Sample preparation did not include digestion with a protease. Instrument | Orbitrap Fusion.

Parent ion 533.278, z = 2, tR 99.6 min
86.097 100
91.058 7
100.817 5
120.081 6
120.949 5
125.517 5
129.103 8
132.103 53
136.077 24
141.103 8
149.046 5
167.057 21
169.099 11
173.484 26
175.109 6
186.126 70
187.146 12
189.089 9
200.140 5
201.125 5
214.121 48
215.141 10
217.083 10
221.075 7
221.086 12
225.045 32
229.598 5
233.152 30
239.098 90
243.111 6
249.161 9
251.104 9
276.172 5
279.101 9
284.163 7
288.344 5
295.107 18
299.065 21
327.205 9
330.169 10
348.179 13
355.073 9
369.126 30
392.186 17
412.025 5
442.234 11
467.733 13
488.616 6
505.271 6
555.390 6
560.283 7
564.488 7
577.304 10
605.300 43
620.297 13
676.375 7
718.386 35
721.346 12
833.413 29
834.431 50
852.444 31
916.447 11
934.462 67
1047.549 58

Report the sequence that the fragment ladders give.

Neutral mass 1064.541 Da (precursor m/z 533.278, 2+).

y series, reading in from the C-terminus, initial value water plus a proton (19.018):
y1 132.103: +113.085 = L/I
y2 233.152: +101.049 = T
y3 348.179: +115.027 = D
y(n) 852.444: +504.265 = a stretch that the mass alone does not identify
Difference between MH+ and the last y ion: 213.10 = possibly G + R, or N + V

b ladder, read from the N-terminal end, beginning with a proton (1.007):
b2 214.121: +213.114 = possibly G + R, or N + V
b3 327.205: +113.084 = L/I
b4 442.234: +115.029 = D
b5 605.300: +163.066 = Y
b6 718.386: +113.086 = L/I
b7 833.413: +115.027 = D
b8 934.462: +101.049 = T
From: last b ion; to: whole peptide (MH+ - H2O); difference: 113.08 = L/I

Putting the steps together: [213.114 Da]LDYLDTL. This is not a full sequence. L = Leu or Ile.

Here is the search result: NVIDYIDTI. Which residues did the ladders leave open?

The gap of 213.114 is NV, calculated 213.111.
Calculated mass 1064.539 Da; observed 1064.541 Da.

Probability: 99%
Assignments:
y1 +I: 132.10
y2 +T: 233.15
y3 +D: 348.18
y7: 852.44
b2 +NV: 214.12
b3 +I: 327.21
b4 +D: 442.23
b5 +Y: 605.30
b6 +I: 718.39
b7 +D: 833.41
b8 +T: 934.46
y2-H2O: 215.14
y3-H2O: 330.17
y6-H2O: 721.35
y7-H2O: 834.43
b8-H2O: 916.45
a2: 186.13
a5: 577.30
DT-CO internal: 189.09
DT internal: 217.08
DY-CO internal: 251.10
DY internal: 279.10
IDY internal: 392.19
IDYI internal: 505.27
imm. L/I: 86.10
imm. Y: 136.08